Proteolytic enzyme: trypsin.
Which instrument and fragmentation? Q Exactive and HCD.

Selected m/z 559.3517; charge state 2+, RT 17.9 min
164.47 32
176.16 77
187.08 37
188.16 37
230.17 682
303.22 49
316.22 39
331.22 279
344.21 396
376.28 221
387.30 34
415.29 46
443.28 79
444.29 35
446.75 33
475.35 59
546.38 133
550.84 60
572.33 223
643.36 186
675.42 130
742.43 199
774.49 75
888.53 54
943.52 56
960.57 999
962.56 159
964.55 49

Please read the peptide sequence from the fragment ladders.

With m/z 559.3517 and charge 2+, the precursor has a neutral mass of 1116.689 Da.

The y series goes from the C-terminus, and its starting value is water plus a proton (19.018):
y1 376.28: +357.26 = K(+229.16)
y2 475.35: +99.07 = V
y3 546.38: +71.03 = A
y4 675.42: +129.04 = E
y5 774.49: +99.07 = V
From the final y ion to the whole peptide (MH+): 343.21 = possibly N, or G + G, after taking off the terminal +229.16

From the N-terminus, the b series, with one proton (1.007) as its origin:
b? 344.21: +343.20 = possibly N, or G + G, after taking off the terminal +229.16
b? 443.28: +99.07 = V
b? 572.33: +129.05 = E
b? 643.36: +71.03 = A
b? 742.43: +99.07 = V
Final b -> MH+ less water: 357.26 = K(+229.16)

Reading, N- to C-terminus: {343.20}VEAVK[TMT6plex] (unresolved stretches are given as masses).

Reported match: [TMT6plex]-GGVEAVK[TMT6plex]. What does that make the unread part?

343.20: [TMT6plex]-GG, 343.206 by calculation
Calculated mass 1116.691 Da; observed 1116.689 Da.

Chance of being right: 99%
Fragment annotation:
ion	m/z
tag ion	230.17
b2	344.21
b4	572.33
y1	376.28
b6	742.43
b5	643.36
y3	546.38
y4	675.42
b3	443.28
y5	774.49
p-17^2	550.84
y2	475.35
a3	415.29
a2	316.22